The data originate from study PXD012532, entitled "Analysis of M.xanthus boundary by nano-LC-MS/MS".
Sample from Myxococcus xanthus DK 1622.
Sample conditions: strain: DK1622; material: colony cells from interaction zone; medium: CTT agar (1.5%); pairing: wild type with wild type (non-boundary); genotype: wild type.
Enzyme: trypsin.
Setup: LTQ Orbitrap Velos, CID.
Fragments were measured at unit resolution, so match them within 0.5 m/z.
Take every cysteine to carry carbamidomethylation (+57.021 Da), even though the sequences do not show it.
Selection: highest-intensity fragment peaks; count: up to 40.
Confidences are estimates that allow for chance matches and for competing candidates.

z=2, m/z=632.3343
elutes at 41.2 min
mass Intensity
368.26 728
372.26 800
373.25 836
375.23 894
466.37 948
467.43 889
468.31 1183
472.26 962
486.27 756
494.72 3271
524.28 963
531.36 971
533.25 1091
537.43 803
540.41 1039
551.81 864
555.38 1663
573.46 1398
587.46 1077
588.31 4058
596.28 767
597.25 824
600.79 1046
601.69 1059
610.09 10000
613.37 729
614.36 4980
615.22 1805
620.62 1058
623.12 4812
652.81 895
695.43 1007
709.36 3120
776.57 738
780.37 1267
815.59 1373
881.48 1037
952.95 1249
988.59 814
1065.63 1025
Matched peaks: 466.37 [b5-H2O]; 533.25 [y5-H2O or y11^2]; 537.43 [b6-H2O]; 555.38 [b6]; 623.12 [precursor-H2O^2]; 695.43 [b8-H2O]; 709.36 [y7]; 780.37 [y8]; 881.48 [y9]; 1065.63 [y11]
Peptide call: VVIATAGTGAEM[Oxidation]K (probable)
Calculated mass: 1262.6540 Da
Error: +0.0 ppm
Share of listed intensity explained: 26%
Bonds covered: 4 of 12
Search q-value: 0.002
From protein: Lipoprotein (MXAN_2710, Q1D8U6)
Position in protein: 123-135
Peptide ends: one end was not made by the enzyme